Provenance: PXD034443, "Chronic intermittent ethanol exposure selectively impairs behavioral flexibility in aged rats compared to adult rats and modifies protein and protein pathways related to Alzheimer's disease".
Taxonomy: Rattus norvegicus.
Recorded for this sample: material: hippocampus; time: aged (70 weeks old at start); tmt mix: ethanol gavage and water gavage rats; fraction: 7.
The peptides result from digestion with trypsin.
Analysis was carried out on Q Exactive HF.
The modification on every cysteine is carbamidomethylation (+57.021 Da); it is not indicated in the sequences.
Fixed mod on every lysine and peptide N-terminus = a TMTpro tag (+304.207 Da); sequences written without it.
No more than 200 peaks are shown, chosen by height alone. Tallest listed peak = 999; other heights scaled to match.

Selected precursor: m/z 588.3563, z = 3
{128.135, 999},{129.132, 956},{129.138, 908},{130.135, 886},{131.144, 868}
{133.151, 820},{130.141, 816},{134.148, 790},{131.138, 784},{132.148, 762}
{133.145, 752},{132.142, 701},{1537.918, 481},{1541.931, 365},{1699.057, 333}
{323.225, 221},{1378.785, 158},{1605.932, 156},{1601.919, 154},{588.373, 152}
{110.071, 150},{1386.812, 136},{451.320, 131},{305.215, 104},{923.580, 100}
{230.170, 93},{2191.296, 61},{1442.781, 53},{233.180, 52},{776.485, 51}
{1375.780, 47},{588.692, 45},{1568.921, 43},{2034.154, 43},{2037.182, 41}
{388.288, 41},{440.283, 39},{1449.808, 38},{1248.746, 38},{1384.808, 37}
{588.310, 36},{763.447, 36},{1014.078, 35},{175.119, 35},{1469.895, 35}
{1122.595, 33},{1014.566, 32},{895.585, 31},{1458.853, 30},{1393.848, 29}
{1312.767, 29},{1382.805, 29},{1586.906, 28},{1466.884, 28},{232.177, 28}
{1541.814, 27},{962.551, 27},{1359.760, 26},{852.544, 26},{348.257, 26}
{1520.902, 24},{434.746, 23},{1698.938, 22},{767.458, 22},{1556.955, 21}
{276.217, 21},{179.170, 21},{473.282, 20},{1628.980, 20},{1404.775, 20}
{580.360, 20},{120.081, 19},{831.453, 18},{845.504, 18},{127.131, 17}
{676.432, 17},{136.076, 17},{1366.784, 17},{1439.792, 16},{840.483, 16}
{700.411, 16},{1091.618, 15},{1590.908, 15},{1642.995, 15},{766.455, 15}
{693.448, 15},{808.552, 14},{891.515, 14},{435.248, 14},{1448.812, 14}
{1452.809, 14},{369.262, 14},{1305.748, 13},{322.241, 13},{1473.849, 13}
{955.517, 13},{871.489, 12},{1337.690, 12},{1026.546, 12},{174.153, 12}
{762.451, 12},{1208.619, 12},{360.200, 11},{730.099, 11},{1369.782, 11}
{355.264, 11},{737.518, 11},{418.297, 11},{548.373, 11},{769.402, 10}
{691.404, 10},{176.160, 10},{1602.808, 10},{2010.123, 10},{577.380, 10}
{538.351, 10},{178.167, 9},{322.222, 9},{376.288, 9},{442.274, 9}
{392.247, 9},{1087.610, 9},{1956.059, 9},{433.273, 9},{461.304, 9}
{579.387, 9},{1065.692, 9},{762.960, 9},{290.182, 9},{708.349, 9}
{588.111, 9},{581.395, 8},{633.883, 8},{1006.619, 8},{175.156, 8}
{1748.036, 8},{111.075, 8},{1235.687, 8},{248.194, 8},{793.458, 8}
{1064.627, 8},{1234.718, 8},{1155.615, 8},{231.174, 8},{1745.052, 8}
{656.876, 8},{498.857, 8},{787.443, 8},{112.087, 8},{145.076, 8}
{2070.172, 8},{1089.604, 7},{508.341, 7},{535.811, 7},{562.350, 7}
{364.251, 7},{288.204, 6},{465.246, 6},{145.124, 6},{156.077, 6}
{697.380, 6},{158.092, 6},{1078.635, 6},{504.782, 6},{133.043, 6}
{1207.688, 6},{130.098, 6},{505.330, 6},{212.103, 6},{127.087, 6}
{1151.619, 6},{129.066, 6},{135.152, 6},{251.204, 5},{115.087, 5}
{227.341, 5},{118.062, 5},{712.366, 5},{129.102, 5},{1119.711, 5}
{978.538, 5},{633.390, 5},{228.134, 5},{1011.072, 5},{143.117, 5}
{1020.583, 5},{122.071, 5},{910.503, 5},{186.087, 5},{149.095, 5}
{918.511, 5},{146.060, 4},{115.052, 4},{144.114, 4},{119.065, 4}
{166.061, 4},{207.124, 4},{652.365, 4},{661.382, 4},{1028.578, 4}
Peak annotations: 127.131 is reporter; 128.135 is reporter; 129.132 is reporter; 129.138 is reporter; 130.135 is reporter; 130.141 is reporter; 131.138 is reporter; 131.144 is reporter; 132.142 is reporter; 132.148 is reporter; 133.145 is reporter; 133.151 is reporter; 134.148 is reporter; 135.152 is reporter; 305.215 is whole tag; 369.262 is b1^2+; 451.320 is y1; 535.811 is b4^2+; 562.350 is y2-18; 580.360 is y2; 656.876 is b6^2+; 693.448 is y3; 737.518 is b1; 776.485 is y4-64; 808.552 is b2; 840.483 is y4; 891.515 is y5-64; 895.585 is a3; 923.580 is b3; 955.517 is y5; 962.551 is y6-64; 1006.619 is b4-64; 1026.546 is y6; 1248.746 is b6-64
Leading candidate: KADM[+15.9949]LEK (probable, 90%)
PTMs: oxidation on M4; Theoretical neutral mass: 1762.0480 Da; Neutral mass: 1762.047 Da; Order not shown by the fragments: none